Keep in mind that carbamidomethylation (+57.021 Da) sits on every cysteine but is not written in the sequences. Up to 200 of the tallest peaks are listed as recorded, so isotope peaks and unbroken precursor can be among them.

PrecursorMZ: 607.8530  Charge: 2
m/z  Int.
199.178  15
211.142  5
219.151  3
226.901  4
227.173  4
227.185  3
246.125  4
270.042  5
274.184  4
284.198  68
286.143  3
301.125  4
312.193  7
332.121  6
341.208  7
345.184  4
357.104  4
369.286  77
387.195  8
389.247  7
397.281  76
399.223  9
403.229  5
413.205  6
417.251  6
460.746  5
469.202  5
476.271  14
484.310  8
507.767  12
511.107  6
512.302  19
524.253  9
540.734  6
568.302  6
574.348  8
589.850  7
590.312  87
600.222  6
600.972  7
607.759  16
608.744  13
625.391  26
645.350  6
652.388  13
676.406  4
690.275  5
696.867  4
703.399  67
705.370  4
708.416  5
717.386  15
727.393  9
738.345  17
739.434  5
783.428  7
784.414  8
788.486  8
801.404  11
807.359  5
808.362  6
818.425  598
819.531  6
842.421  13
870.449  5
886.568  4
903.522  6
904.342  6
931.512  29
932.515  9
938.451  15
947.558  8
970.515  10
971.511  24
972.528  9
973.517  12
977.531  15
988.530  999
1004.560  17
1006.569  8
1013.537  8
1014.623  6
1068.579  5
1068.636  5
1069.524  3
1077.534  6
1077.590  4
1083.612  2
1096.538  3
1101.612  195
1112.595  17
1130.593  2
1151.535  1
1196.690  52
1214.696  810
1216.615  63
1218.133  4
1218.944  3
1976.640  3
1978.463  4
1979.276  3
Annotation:
476.27  y3
590.31  y4
703.40  y5
818.43  y6
931.51  y7
988.53  y8
1101.61  y9
227.17  b2
284.20  b3
397.28  b4
512.30  b5
625.39  b6
739.43  b7
801.40  y6-NH3
970.52  y8-H2O
971.51  y8-NH3
1083.61  y9-H2O
199.18  a2
369.29  a4
484.31  a5
1214.70  precursor
399.22  int(IGID)
932.52  y7 isotope
Leading candidate: IIGIDINK(+86.04)DK
Probability correct: 90%
Modified residues: hydroxyisobutyrylation on K8; Molecular formula: C54H95N13O18; Precursor error: -0.3 ppm; Intensity explained: 83%; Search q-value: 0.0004; Residues whose order the peaks leave open: K8-K10

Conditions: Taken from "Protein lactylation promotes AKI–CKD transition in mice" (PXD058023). The specimen is from Mus musculus. Experimental condition: material: kidney. Proteins were cut into peptides with trypsin. Acquisition was done on timsTOF Pro. Peaks come from MaxQuant's processed lists, in which most multiply charged fragments are given as 1+.